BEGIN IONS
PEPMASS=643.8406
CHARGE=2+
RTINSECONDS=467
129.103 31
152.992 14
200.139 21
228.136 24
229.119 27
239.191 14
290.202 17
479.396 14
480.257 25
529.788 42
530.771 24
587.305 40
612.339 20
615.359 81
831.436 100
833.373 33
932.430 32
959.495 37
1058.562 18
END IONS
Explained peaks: int VQ-CO at 200.139, int VQ at 228.136, b2 at 229.119, y9++ at 480.257, y10++ at 529.788, y11++ at 587.305, y6 at 615.359, y8 at 831.436, y9 at 959.495, y10 at 1058.562
Proposed sequence: IDVQSEPGKGTR (prob. 90%)
Modified residues: none; Molecular formula: C53H91N17O20; Calculated monoisotopic mass: 1285.6626 Da; Precursor mass error: +3.1 ppm; Share of listed intensity explained: 68%; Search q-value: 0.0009; From protein: Chemotaxis protein CheA (C3Y92_01645, A0A4V0YQE4); Observed mass: 1285.667 Da; Order not fixed by the main ion series: S5-E6, P7-R12

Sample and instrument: Sample details: material: cells; genotype: wild type; treatment: electron donor: ethanol; dose: 20 mM; medium: sulfate basal medium with cobalt and vitamin B12; time: mid-exponential phase. Digest: trypsin. Acquisition: HCD on Orbitrap Exploris 480.